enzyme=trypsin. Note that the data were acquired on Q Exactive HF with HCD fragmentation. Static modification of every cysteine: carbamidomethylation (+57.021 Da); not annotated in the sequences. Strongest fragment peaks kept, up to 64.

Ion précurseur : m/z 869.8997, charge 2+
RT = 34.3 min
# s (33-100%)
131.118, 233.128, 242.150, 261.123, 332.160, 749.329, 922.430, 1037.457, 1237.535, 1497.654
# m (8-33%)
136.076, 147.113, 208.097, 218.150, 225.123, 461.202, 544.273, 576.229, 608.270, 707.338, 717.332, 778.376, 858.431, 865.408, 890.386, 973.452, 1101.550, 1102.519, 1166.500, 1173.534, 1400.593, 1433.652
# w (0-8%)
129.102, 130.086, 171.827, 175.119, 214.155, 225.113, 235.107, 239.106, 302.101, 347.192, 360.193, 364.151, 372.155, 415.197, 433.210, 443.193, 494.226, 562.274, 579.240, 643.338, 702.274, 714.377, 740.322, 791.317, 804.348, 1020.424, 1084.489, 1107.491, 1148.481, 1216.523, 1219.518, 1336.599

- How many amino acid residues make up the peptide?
  Number of residues: 16.

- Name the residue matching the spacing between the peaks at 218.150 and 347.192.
  Observed difference: 129.042. Matching residue: glutamate (E). Residue mass: 129.043.

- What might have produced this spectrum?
  #1 LQPYAEDGSAVNM[+15.9949]EAK | near certain

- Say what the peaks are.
  y1-H2O 129.10
y1-NH3 130.09
immonium Y 136.08
y1 147.11
a2 214.16
y2 218.15
b2-NH3 225.12
PY-CO internal 233.13
YA internal 235.11
b2 242.15
PY internal 261.12
PYA internal 332.16
y3 347.19
YAE internal 364.15
y8++ 433.21
PYAE internal 461.20
y4 494.23
y5-CH4SO 544.27
PYAED internal 576.23
y5 608.27
y6-CH4SO 643.34
y6 707.34
y7-CH4SO 714.38
y14-CH4SO++ 717.33
y14-H2O++ 740.32
y14++ 749.33
y7 778.38
y15-H2O++ 804.35
y9-CH4SO 858.43
y8 865.41
y9 922.43
y10-CH4SO 973.45
y10-NH3 1020.42
y10 1037.46
y11-H2O 1148.48
y11 1166.50
y12-CH4SO 1173.53
y12-H2O 1219.52
y12 1237.54
y13-CH4SO 1336.60
y13 1400.59
y14-CH4SO 1433.65
y14 1497.65